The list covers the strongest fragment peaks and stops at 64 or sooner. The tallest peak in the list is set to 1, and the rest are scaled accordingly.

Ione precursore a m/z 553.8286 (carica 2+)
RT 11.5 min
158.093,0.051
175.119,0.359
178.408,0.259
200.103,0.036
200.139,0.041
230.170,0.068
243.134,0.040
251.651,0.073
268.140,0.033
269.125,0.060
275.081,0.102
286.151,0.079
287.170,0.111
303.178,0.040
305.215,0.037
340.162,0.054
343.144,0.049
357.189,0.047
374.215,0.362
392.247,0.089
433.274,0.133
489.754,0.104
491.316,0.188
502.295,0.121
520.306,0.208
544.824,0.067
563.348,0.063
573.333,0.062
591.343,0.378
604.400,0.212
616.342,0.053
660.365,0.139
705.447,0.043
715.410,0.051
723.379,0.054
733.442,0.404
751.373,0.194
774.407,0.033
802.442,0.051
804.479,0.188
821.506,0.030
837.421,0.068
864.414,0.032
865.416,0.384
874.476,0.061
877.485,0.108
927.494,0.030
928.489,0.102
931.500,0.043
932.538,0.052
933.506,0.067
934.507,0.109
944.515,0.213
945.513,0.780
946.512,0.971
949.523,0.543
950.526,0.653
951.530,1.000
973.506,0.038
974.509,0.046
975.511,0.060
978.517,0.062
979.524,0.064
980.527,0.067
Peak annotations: y1 at 175.119, y2 at 303.178, y3 at 374.215, y5 at 616.342, y6 at 715.410, b1 at 392.247, b2 at 491.316, b3 at 604.400, b4 at 733.442, b5 at 804.479, b6 at 932.538, y1-NH3 at 158.093, y2-NH3 at 286.151, y3-NH3 at 357.189, a4 at 705.447, parent-H2O^2 at 544.824, whole tag at 305.215
Peptide call: [TMTpro]-SVLEAQR
Match confidence: 99%
Lower-ranked matches: n/a
Calculated monoisotopic mass: 1105.6416 Da
Share of listed intensity explained: 22%
Cleavages seen: 6 of 6
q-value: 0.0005
Protein: Toll-interacting protein (TOLLIP, Q9H0E2)
Position in protein: 251-257
Neutral mass: 1105.643 Da

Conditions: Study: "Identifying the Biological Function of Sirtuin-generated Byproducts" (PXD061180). This sample is of Homo sapiens origin. Recorded for this sample: strain: HCT116; material: cell lysate; extract: soluble fraction after 48-58 °C heat gradient; multiplexed treatments: water control, O-acetyl-ADP-ribose, ADP-ribose, nicotinamide, NAD, AMP (1 mM each). Enzyme used for proteolysis: trypsin. Run on Orbitrap Fusion Lumos, fragmented with HCD.